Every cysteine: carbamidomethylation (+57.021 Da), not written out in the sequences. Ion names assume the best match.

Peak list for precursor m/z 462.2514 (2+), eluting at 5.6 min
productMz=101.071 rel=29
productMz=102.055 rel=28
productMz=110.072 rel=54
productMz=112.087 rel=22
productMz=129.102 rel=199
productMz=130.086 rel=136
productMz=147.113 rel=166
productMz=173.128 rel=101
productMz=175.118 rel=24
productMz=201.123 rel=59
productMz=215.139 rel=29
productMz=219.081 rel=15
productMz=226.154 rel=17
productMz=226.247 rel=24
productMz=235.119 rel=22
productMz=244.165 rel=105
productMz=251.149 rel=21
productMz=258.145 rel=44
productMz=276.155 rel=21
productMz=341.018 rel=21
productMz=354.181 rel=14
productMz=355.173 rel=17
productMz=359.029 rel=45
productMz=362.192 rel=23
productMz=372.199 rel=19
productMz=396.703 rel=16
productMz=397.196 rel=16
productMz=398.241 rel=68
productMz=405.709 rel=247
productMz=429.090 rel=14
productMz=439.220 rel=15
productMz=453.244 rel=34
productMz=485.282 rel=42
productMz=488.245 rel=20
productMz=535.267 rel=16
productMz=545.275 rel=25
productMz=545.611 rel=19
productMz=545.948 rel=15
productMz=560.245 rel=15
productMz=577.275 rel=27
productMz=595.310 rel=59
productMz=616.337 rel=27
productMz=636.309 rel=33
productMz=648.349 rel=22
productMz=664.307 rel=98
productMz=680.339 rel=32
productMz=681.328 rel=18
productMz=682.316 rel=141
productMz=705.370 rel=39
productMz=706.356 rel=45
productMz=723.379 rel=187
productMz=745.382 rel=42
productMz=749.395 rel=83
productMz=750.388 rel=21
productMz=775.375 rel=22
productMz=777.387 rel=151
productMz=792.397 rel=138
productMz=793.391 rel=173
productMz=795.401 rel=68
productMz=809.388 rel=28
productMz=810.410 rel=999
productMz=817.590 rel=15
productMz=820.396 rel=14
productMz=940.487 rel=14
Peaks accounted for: {"immonium Q": 101.071, "immonium R-NH3": 112.087, "y1-H2O": 129.102, "y1-NH3": 130.086, "y1": 147.113, "a2": 173.128, "b2": 201.123, "y2-H2O": 258.145, "y2": 276.155, "y5 2+": 362.192, "SQR internal": 372.199, "y6-H2O 2+": 396.703, "y6-NH3 2+": 397.196, "y6 2+": 405.709, "y3": 439.220, "prec-H2O 2+": 453.244, "b4": 485.282, "QRYQ[Deamidated] internal": 577.275, "b5": 648.349, "y5-NH3": 706.356, "y5": 723.379, "a6": 749.395, "b6": 777.387, "y6-H2O": 792.397, "y6-NH3": 793.391, "y6": 810.410}
Possible identities:
- ISQRYQ[Deamidated]K | 0.99
Formula: C40H66N12O13 | Calculated monoisotopic mass: 922.4872 Da | Precursor mass error: +1.1 ppm | Share of listed intensity explained: 70% | Protein's organism: Bos taurus | Precursor neutral mass: 922.488 Da | Residues whose order the peaks leave open: Q3-R4

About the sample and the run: Source organism: Homo sapiens. Sample details: material: ancient tooth. The digesting enzyme was trypsin. Note that the instrument was Orbitrap Exploris 480.